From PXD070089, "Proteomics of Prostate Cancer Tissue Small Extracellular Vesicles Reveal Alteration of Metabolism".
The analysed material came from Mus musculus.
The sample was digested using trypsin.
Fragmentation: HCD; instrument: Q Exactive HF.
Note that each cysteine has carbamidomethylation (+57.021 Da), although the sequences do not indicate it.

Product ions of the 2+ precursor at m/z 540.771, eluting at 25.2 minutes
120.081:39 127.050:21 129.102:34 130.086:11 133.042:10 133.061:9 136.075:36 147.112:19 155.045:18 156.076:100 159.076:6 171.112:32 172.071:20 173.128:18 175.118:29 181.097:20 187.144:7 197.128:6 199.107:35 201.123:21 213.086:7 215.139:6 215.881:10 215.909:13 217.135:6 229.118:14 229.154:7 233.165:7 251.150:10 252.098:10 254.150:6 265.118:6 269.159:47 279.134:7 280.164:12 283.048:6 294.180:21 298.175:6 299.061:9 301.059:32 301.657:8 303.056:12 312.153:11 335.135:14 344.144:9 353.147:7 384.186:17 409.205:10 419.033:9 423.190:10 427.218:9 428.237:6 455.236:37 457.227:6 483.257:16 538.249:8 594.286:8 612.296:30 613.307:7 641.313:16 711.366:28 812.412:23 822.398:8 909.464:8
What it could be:
- GNPTVEVDLH, 0.99
Modified residues: none; Chemical formula: C46H73N13O17; Theoretical neutral mass: 1079.5247 Da; Bonds covered: 8 of 9; Protein: Beta-enolase (Eno3, P21550); Protein positions: 16-25; Species: Mus musculus; Precursor neutral mass: 1079.527 Da; Residues the ladder does not order: G1-N2
Marked peaks: y1 +H = 156.076, y2 +L = 269.159, y3 +D = 384.186, y4 +V = 483.257, y5 +E = 612.296, y6 +V = 711.366, y7 +T = 812.412, y8 +P = 909.464, y8^2+ = 455.236, b2 +GN = 172.071, y2-H2O = 251.150, y5-H2O = 594.286, b2-NH3 = 155.045, b3-NH3 = 252.098, b4-NH3 = 353.147, internal-PTV-H2O = 280.164, internal-PTV = 298.175, internal-EVD = 344.144, internal-PTVE = 427.218, internal-EVDL = 457.227, internal-PTVEVD = 641.313